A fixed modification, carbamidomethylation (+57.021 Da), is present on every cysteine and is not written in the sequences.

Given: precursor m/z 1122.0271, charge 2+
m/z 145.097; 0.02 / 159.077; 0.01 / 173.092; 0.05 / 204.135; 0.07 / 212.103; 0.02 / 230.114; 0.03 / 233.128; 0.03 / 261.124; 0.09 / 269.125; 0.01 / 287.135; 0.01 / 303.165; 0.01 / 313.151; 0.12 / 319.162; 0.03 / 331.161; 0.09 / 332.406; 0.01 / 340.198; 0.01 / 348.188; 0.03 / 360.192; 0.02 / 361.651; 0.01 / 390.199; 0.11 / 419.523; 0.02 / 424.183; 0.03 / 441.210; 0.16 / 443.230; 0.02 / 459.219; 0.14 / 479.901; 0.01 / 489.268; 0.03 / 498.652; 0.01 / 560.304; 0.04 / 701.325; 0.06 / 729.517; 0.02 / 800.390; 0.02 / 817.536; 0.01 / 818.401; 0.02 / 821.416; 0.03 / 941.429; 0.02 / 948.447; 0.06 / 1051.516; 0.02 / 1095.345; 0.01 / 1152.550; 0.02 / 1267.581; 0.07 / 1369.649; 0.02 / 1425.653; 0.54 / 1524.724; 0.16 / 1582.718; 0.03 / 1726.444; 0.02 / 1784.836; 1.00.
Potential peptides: {"TAGTQPYVGTDTTENFAVAN(deam)GK": "99%"}
Modified residues: deamidation on N20; Molecular formula: C96H147N25O37; Intensity explained: 92%; Bonds covered: 15 of 21; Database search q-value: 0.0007; Species: Mus musculus; Measured neutral mass: 2242.040 Da
Matched peaks: 204.135 = y_2+, 319.162 = y_3+, 390.199 = y_4+, 489.268 = y_5+, 560.304 = y_6+, 821.416 = y_8+, 1051.516 = y_10+, 1152.550 = y_11+, 1267.581 = y_12+, 1425.653 = y_14+, 1524.724 = y_15+, 1784.836 = y_17+, 173.092 = b_2+, 230.114 = b_3+, 331.161 = b_4+, 459.219 = b_5+, 818.401 = b_8+, 948.447 = y_18-NH3++, 212.103 = b_3-H2O+, 313.151 = b_4-H2O+, 441.210 = b_5-H2O+, 701.325 = b_7-H2O+, 800.390 = b_8-H2O+, 145.097 = a_2+, 303.165 = a_4+, 159.077 = internal GT, 233.128 = internal PY-CO, 261.124 = internal PY, 269.125 = internal GTQ-H2O, 287.135 = internal GTQ, 360.192 = internal PYV

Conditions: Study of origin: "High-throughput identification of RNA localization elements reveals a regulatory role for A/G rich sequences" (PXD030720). The specimen is from Mus musculus. Recorded for this sample: material: RNA pull-down eluate from differentiated neuronal cell lysate; extract: desthiobiotinylated RNA affinity purification. The protein sample was treated with trypsin for digestion. Instrument for these spectra: Q Exactive HF. Fragments with a clear isotope pattern were recalculated as singly charged ions.